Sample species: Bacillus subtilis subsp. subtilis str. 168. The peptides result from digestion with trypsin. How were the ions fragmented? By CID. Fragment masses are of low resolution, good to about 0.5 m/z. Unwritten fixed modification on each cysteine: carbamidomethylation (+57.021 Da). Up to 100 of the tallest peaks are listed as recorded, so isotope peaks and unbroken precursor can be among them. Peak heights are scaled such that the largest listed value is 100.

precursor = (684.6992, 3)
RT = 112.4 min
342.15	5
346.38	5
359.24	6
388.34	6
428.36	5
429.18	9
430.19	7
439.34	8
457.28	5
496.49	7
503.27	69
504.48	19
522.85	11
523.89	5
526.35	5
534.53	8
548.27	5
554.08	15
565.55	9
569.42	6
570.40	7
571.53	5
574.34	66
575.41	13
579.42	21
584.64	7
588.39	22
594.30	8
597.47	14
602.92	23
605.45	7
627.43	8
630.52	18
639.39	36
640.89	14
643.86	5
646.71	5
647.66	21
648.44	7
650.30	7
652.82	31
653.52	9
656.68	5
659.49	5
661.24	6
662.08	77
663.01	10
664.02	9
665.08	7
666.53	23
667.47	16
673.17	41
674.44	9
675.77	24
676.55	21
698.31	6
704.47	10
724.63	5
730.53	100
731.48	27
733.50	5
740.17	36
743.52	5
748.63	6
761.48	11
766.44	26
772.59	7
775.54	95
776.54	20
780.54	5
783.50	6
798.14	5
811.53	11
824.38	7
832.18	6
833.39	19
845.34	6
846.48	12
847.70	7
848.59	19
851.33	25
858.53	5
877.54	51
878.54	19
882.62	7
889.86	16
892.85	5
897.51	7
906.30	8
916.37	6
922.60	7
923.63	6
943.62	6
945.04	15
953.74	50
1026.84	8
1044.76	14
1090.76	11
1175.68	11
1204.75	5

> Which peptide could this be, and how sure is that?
{"KIFSEGLPATMFGVADIQK": "confident"}

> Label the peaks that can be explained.
503.27: y4 | 574.34: y5 | 673.17: y6 | 730.53: y7 | 877.54: y8 | 639.39: y12 2+ | 724.63: y14 2+ | 605.45: b5 | 943.62: b9 | 1044.76: b10 | 522.85: b10 2+ | 1175.68: b11 | 662.08: b12 2+ | 740.17: b14 2+ | 833.39: b16 2+ | 889.86: b17 2+ | 953.74: b18 2+ | 579.42: b11-H2O 2+ | 652.82: b12-H2O 2+ | 766.44: b15-H2O 2+ | 588.39: b11 2+ or b5-NH3 | 775.54: b7 or b15 2+ | 575.41: y5 M+1 | 731.48: y7 M+1 | 878.54: y8 M+1

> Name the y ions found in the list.
y4, y5, y6, y7, y8, y12 and y14.

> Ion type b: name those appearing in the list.
b5, b9, b10, b11, b12, b14, b16, b17 and b18.

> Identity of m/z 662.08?
The ion b12 2+ accounts for m/z 662.08: the first 12 residues (KIFSEGLPATMF), charge 2+.

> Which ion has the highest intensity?
At m/z 730.53: y7, corresponding to the last 7 residues (GVADIQK), charge 1+.